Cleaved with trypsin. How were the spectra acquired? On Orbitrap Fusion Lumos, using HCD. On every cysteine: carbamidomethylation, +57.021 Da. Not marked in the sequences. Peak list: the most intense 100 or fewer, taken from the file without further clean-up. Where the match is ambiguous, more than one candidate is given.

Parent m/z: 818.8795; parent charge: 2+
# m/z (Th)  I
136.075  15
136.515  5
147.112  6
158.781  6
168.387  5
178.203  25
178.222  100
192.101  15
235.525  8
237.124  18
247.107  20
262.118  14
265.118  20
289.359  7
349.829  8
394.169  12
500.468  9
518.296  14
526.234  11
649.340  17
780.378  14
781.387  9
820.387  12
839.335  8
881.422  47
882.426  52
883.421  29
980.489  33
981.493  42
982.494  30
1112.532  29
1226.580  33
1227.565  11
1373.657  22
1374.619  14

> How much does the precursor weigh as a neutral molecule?
1635.744 Da, calculated as (m/z − 1.00728) × 2.

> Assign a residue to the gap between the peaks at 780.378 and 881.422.
The gap comes to 101.044. The residue that fits is threonine (T), residue mass 101.048.

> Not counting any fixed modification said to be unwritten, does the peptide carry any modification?
Yes. Modification list: a diglycine remnant of ubiquitin on K10.

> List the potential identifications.
1. YTFNMVTMMK(gg)EK 99%

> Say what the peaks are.
147.11 is y1, 518.30 is y3, 649.34 is y4, 780.38 is y5, 881.42 is y6, 980.49 is y7, 265.12 is b2, 526.23 is b4, 247.11 is b2-H2O, 394.17 is b3-H2O, 237.12 is a2, 136.08 is Y immonium, 781.39 is y5 isotope, 882.43 is y6 isotope

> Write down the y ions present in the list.
y1, y3, y4, y5, y6 and y7.

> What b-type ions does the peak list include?
b2 and b4.

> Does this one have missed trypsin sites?
It has none.

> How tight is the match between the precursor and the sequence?
Error -0.9 ppm vs. calculated m/z 818.8802.